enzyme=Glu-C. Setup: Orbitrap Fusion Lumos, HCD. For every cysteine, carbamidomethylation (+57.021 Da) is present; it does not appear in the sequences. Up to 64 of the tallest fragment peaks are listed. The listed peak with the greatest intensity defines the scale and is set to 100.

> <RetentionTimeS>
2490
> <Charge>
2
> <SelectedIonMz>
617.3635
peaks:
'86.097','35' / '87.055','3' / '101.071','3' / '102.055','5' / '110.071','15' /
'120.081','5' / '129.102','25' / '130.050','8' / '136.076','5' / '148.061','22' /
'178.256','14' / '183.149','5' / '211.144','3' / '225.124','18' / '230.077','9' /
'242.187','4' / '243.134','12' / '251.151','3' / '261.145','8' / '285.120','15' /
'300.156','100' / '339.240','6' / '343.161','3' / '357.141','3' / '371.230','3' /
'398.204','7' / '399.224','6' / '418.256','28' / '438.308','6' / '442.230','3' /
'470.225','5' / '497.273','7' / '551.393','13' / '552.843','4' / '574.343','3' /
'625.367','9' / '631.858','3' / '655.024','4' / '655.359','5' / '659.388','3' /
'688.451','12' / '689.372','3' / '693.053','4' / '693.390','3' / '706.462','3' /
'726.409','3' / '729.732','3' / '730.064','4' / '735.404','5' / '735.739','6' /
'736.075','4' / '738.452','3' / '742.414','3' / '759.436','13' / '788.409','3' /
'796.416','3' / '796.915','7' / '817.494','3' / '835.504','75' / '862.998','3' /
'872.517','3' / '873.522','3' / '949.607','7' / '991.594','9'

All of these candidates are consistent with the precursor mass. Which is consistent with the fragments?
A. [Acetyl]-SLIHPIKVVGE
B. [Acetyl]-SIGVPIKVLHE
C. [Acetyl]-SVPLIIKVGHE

B = [Acetyl]-SIGVPIKVLHE. How many b and y ions does each candidate match? 6 for A, 15 for B and 5 for C.

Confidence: 99%
Identified fragments: y1 at 148.061, y2 at 285.120, y3 at 398.204, y4 at 497.273, y5 at 625.367, y6 at 738.452, y7 at 835.504, y7 2+ at 418.256, y9 at 991.594, y10 2+ at 552.843, b1 at 130.050, b2 at 243.134, b3 at 300.156, b4 at 399.224, b9 at 949.607, y7-H2O at 817.494, b2-H2O at 225.124, a1 at 102.055, a4 at 371.230, internal PI-CO at 183.149, internal PI at 211.144, internal IK at 242.187, internal LH at 251.151, internal PIK at 339.240, internal VPIK at 438.308, internal PIKVL at 551.393, internal PIKVLH at 688.451, imm. L/I at 86.097, imm. H at 110.071